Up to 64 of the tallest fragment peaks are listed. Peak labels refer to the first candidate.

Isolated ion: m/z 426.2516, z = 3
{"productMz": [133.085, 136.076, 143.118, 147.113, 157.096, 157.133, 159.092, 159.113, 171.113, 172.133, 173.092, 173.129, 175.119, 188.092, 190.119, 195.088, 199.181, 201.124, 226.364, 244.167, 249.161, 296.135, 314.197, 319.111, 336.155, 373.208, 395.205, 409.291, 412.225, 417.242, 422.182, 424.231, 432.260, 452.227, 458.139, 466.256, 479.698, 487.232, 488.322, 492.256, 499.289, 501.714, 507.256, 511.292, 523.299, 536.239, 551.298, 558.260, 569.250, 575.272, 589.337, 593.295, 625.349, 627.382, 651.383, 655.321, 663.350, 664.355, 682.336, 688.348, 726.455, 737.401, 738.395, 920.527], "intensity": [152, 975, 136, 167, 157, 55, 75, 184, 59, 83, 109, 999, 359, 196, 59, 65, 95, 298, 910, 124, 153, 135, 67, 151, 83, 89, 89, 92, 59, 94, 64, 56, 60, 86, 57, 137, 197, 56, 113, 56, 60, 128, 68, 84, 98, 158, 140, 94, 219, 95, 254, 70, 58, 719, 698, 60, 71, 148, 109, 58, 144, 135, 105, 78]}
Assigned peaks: y_1 at 175.119; y_3 at 417.242; y_5 at 627.382; y_5^2 at 314.197; y_6 at 726.455; y_7^2 at 432.260; y_8 at 920.527; y_9^2 at 511.292; y_11^2 at 589.337; b_2 at 157.096; b_6 at 551.298; a_6 at 523.299
Top candidate: VGVTGHVPLLER - near certain
Molecular formula: C57H97N17O16
Calculated monoisotopic mass: 1275.7299 Da
Bond coverage: 9 of 11
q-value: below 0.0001
Taxon: Homo sapiens
Neutral mass: 1275.733 Da

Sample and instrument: Taxon: Homo sapiens. Sample conditions: strain: MCF7; material: cells; extract: pan-14-3-3 immunoprecipitation. Protease used: trypsin. Run on Orbitrap Exploris 480, fragmented with HCD.